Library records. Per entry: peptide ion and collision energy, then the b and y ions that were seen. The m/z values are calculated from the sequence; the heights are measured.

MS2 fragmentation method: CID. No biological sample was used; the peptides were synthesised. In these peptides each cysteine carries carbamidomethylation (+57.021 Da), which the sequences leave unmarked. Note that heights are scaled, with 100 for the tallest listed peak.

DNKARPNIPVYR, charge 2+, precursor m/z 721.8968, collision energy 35
230.08	1	b2
338.18	1	y2
358.17	1	b3
381.22	1	y6²⁺
429.21	1	b4
437.25	1	y3
455.25	1	b8²⁺
507.80	1	y8²⁺
534.30	4	y4
543.31	2	y9²⁺
553.31	1	b10²⁺
585.31	4	b5
607.36	5	y10²⁺
634.84	2	b11²⁺
647.39	4	y5
664.38	100	y11²⁺
682.36	3	b6
761.43	1	y6
796.41	1	b7
858.48	15	y7
909.49	4	b8
1006.54	1	b9
1014.58	1	y8
1085.62	1	y9
1105.61	2	b10
1268.67	5	b11
1327.76	1	y11

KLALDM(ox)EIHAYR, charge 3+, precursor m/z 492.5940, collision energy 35
157.12	1	b3²⁺
175.12	3	y1
205.11	1	y3²⁺
242.19	4	b2
271.17	1	b5²⁺
273.64	21	y4²⁺
313.22	2	b3
330.18	28	y5²⁺
338.18	10	y2
344.69	1	b6²⁺
394.71	1	y6²⁺
409.21	35	b7²⁺
409.22	35	y3
426.31	4	b4
465.75	53	b8²⁺
468.22	40	y7²⁺
525.74	26	y8²⁺
534.28	5	b9²⁺
541.33	12	b5
546.28	46	y4
569.80	4	b10²⁺
582.28	22	y9²⁺
617.80	92	y10²⁺
651.33	1	b11²⁺
659.36	8	y5
674.34	100	y11²⁺
688.37	2	b6
788.40	4	y6
817.41	17	b7
930.50	4	b8
935.44	2	y7
1050.47	3	y8
1163.55	1	y9

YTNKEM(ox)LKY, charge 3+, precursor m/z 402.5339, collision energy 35
182.08	4	y1
212.13	1	y3²⁺
265.12	16	b2
285.65	1	y4²⁺
310.18	3	y2
318.65	1	b5²⁺
350.17	1	y5²⁺
379.16	1	b3
392.17	2	b6²⁺
414.22	3	y6²⁺
423.26	3	y3
448.71	1	b7²⁺
471.24	100	y7²⁺
507.26	1	b4
512.76	15	b8²⁺
521.77	80	y8²⁺
570.30	2	y4
636.30	1	b5
699.34	2	y5
783.33	1	b6
827.43	1	y6
896.42	1	b7
941.48	1	y7

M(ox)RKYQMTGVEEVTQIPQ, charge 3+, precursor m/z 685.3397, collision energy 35
244.13	8	y2
298.15	1	b4²⁺
304.14	1	b2
357.21	3	y3
432.24	1	b3
478.23	3	b7²⁺
485.27	2	y4
556.27	8	b9²⁺
586.32	12	y5
595.30	100	b4
685.32	2	b11²⁺
685.39	2	y6
723.36	3	b5
734.85	2	b12²⁺
785.37	6	b13²⁺
814.43	4	y7
849.40	5	b14²⁺
854.40	5	b6
905.94	15	b15²⁺
943.47	3	y8
953.99	28	y16²⁺
954.47	24	b16²⁺
955.45	5	b7
1012.47	1	b8
1042.54	1	y9
1111.54	1	b9
1240.58	1	b10

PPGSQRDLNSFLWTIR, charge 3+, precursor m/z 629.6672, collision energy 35
195.11	1	b2
195.13	1	y3²⁺
252.13	1	b3
288.17	1	y4²⁺
288.20	1	y2
312.17	1	b6²⁺
339.17	1	b4
344.71	1	y5²⁺
369.68	6	b7²⁺
389.25	4	y3
418.24	1	y6²⁺
426.22	3	b8²⁺
461.76	1	y7²⁺
467.22	1	b5
483.24	4	b9²⁺
518.78	2	y8²⁺
526.76	2	b10²⁺
575.32	16	y9²⁺
575.33	16	y4
600.29	6	b11²⁺
632.84	1	y10²⁺
656.84	5	b12²⁺
688.41	11	y5
710.89	1	y11²⁺
738.35	1	b7
749.88	2	b13²⁺
774.92	2	y12²⁺
800.40	2	b14²⁺
835.48	5	y6
846.94	28	y14²⁺
851.44	1	b8
856.94	2	b15²⁺
895.47	100	y15²⁺
922.51	4	y7
965.48	1	b9
1036.56	1	y8
1052.51	1	b10
1149.64	3	y9
1199.58	1	b11
1264.67	1	y10
1312.66	1	b12
1420.77	1	y11

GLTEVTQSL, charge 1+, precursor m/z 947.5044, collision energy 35
272.16	1	b3
347.19	2	y3
401.20	3	b4
448.24	16	y4
500.27	37	b5
547.31	9	y5
601.32	36	b6
676.35	8	y6
729.38	78	b7
777.40	10	y7
816.41	100	b8
890.48	1	y8

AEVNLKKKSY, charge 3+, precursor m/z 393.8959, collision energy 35
182.08	1	y1
199.11	1	y3²⁺
201.09	9	b2
263.16	1	y4²⁺
269.11	1	y2
300.16	1	b3
327.20	1	y5²⁺
328.19	1	b6²⁺
383.74	1	y6²⁺
397.21	1	y3
414.20	1	b4
440.77	4	y7²⁺
456.29	1	b8²⁺
490.30	100	y8²⁺
499.80	1	b9²⁺
525.30	1	y4
527.28	1	b5
554.82	24	y9²⁺
653.40	1	y5
655.38	1	b6
766.48	1	y6
783.47	1	b7
880.53	1	y7

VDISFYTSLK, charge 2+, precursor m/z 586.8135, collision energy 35
215.10	16	b2
260.20	2	y2
306.17	1	y5²⁺
328.19	15	b3
347.23	11	y3
415.22	11	b4
423.22	1	y7²⁺
448.28	15	y4
479.77	28	y8²⁺
537.28	1	y9²⁺
562.29	12	b5
611.34	35	y5
725.35	6	b6
758.41	46	y6
826.40	3	b7
845.44	100	y7
913.43	1	b8
958.52	70	y8
1026.51	3	b9
1073.55	10	y9

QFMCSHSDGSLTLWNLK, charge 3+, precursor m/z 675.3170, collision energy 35
260.20	3	y2
276.13	2	b2
280.66	1	y4²⁺
337.21	3	y5²⁺
374.24	19	y3
387.73	18	y6²⁺
396.15	2	b6²⁺
407.17	5	b3
444.27	8	y7²⁺
487.79	2	y8²⁺
497.18	1	b8²⁺
560.32	100	y4
567.21	1	b4
569.21	4	b10²⁺
625.75	8	b11²⁺
654.24	5	b5
673.40	2	y5
685.86	4	y12²⁺
729.37	14	y13²⁺
732.82	2	b13²⁺
774.45	95	y6
791.30	2	b6
809.39	19	y14²⁺
825.86	2	b14²⁺
874.91	44	y15²⁺
878.33	2	b7
882.88	2	b15²⁺
887.53	22	y7
939.42	3	b16²⁺
948.44	8	y16²⁺
974.57	4	y8
993.36	1	b8
1031.59	14	y9
1050.38	2	b9
1137.41	1	b10
1146.62	6	y10
1233.65	12	y11
1250.49	1	b11
1748.81	1	y15

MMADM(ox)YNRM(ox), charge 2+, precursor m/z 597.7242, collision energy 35
166.05	1	y1
263.09	29	b2
300.13	1	y4²⁺
322.15	20	y2
334.13	20	b3
373.65	4	y5²⁺
431.17	4	y6²⁺
436.20	29	y3
449.15	15	b4
466.68	26	y7²⁺
515.20	8	b8²⁺
532.20	36	y8²⁺
596.19	1	b5
599.26	1	y4
746.30	28	y5
759.25	10	b6
861.32	42	y6
873.29	8	b7
932.36	100	y7
1029.40	21	b8
1063.40	8	y8

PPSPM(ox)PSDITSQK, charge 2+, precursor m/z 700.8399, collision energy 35
195.11	1	b2
275.17	6	y2
282.14	22	b3
346.18	1	y6²⁺
362.20	18	y3
379.20	1	b4
438.23	6	y8²⁺
463.25	20	y4
511.74	13	y9²⁺
526.23	38	b5
560.27	54	y10²⁺
576.34	100	y5
603.79	24	y11²⁺
623.29	7	b6
652.31	41	y12²⁺
691.36	90	y6
710.32	4	b7
778.39	10	y7
825.34	96	b8
875.45	67	y8
938.43	28	b9
1022.48	10	y9
1039.48	20	b10
1119.54	40	y10
1126.51	15	b11
1206.57	12	y11
1254.57	19	b12
1303.62	5	y12

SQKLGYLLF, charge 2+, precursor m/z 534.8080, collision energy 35
166.09	23	y1
216.10	27	b2
229.14	1	b4²⁺
279.17	36	y2
339.18	1	b6²⁺
344.19	28	b3
392.25	12	y3
395.73	17	b7²⁺
427.26	1	y7²⁺
452.27	100	b8²⁺
457.28	18	b4
491.29	2	y8²⁺
514.30	13	b5
555.32	9	y4
612.34	6	y5
677.36	31	b6
725.42	21	y6
790.45	82	b7
853.52	67	y7
903.53	81	b8
981.58	1	y8

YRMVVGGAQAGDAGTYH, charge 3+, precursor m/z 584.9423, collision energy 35
226.11	1	b3²⁺
239.11	1	y4²⁺
319.14	1	y2
320.17	2	b2
325.18	1	b5²⁺
332.14	2	y6²⁺
360.65	1	y7²⁺
382.20	1	b7²⁺
396.17	7	y8²⁺
417.72	17	b8²⁺
420.19	6	y3
451.21	9	b3
460.20	8	y9²⁺
477.21	25	y4
481.75	25	b9²⁺
495.72	2	y10²⁺
517.27	100	b10²⁺
524.23	4	y11²⁺
545.78	29	b11²⁺
548.25	15	y5
550.28	10	b4
552.74	9	y12²⁺
602.27	6	y13²⁺
603.29	17	b12²⁺
638.81	21	b13²⁺
649.35	14	b5
663.27	19	y6
667.32	13	b14²⁺
706.37	4	b6
717.33	6	y15²⁺
717.84	6	b15²⁺
720.29	77	y7
763.39	6	b7
791.33	36	y8
799.38	16	b16²⁺
834.43	10	b8
919.39	3	y9
962.49	4	b9
990.43	1	y10
1033.52	1	b10
1047.45	1	y11
1090.55	1	b11
1104.47	1	y12
1205.57	1	b12
1434.68	1	b15